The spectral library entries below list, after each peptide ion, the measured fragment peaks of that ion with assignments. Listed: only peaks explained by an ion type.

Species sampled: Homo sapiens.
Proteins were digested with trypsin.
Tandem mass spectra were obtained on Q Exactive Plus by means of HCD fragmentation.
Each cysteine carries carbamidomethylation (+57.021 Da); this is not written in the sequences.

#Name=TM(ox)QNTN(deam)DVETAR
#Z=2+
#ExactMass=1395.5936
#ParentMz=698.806
M/Z | INTENSITY | Ion
101.071 | 205 | immonium Q
102.055 | 219 | immonium E
112.087 | 130 | immonium R-NH3
157.109 | 136 | y1-H2O
175.119 | 543 | y1
185.092 | 369 | b2-CH4SO
246.156 | 165 | y2
249.090 | 1000 | b2
313.151 | 194 | b3-CH4SO
347.205 | 314 | y3
377.147 | 148 | b3
476.243 | 296 | y4
565.759 | 106 | y10-H2O++
575.314 | 819 | y5
690.343 | 837 | y6
787.356 | 94 | y7-H2O
805.367 | 795 | y7
906.412 | 611 | y8
1003.424 | 205 | y9-NH3
1020.463 | 584 | y9
1130.508 | 121 | y10-H2O
1131.493 | 608 | y10-NH3
1148.515 | 539 | y10
$$$$
Reliability: 99%

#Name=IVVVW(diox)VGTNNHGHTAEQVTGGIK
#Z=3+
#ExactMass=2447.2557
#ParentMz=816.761
M/Z | INTENSITY | Ion
101.071 | 143 | immonium Q
110.072 | 118 | immonium H
129.102 | 125 | y1-H2O
130.086 | 65 | y1-NH3
147.112 | 124 | y1
171.149 | 266 | VV-CO internal
185.165 | 903 | a2
199.144 | 150 | VV internal
213.160 | 1000 | b2
258.109 | 64 | EQ internal
290.151 | 75 | VW(diox)-CO internal
312.228 | 261 | b3
318.145 | 136 | VW(diox) internal
374.241 | 184 | y4
417.212 | 246 | VVW(diox) internal
475.289 | 154 | y5
516.281 | 55 | VVVW(diox) internal
574.359 | 73 | y6
702.415 | 65 | y7
851.916 | 97 | y17-H2O++
860.922 | 278 | y17++
901.446 | 65 | y18-H2O++
910.458 | 195 | y18++
1003.545 | 105 | y10
1010.980 | 171 | y19-NH3++
1019.495 | 141 | y19++
1060.029 | 53 | y20-H2O++
1069.030 | 203 | y20++
1118.556 | 155 | y21++
1140.597 | 55 | y11
1197.625 | 141 | y12
$$$$
Reliability: 90%